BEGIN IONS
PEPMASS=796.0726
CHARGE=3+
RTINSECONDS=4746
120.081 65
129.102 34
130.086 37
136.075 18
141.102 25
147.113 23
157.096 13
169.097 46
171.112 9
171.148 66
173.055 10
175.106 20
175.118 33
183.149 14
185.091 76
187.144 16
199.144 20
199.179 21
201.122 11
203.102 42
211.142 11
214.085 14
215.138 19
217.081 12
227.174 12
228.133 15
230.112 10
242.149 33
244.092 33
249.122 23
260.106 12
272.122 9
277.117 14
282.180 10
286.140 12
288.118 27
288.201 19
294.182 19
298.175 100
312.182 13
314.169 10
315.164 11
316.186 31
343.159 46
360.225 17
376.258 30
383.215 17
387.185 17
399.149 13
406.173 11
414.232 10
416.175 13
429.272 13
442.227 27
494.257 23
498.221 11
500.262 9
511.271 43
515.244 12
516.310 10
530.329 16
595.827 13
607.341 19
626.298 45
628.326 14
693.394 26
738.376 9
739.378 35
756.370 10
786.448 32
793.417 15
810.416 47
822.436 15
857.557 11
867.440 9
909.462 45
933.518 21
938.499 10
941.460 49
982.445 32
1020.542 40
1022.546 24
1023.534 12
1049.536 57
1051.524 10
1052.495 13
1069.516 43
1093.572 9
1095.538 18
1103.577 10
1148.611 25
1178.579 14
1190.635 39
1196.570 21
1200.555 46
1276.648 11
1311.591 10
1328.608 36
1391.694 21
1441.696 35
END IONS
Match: KYTLTMEDLTPALSEYGINVK
Conf.: confident
Mods: none | Chemical formula: C107H172N24O35S | Share of listed intensity explained: 20% | Bond coverage: 14 of 20 | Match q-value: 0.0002 | Protein: Transcription initiation factor TFIID subunit 10 (Taf10, Q8K0H5) | Taxon: Mus musculus | Residues the ladder does not order: K1-T5, G17-I18, N19-V20
Peaks accounted for:
147.113 → y(1) +K
360.225 → y(3) +NV
530.329 → y(5) +GI
693.394 → y(6) +Y
822.436 → y(7) +E
909.462 → y(8) +S
1022.546 → y(9) +L
1093.572 → y(10) +A
1190.635 → y(11) +P
595.827 → y(11)++
607.341 → b(5)
738.376 → b(6) +M
867.440 → b(7) +E
982.445 → b(8) +D
1095.538 → b(9) +L
1196.570 → b(10) +T
739.378 → b(13)++ +PAL
129.102 → y(1)-H2O
130.086 → y(1)-NH3
1178.579 → b(10)-H2O
136.075 → imm Y

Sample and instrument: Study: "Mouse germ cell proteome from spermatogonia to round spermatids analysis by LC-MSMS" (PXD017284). Derived from Mus musculus. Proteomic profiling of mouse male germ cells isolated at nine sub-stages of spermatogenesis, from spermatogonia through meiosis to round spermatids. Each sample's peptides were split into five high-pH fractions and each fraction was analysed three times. Experimental condition: material: male germ cells; fraction: fraction 4. Proteolytic enzyme: trypsin. Recorded with HCD fragmentation (instrument: Q Exactive HF).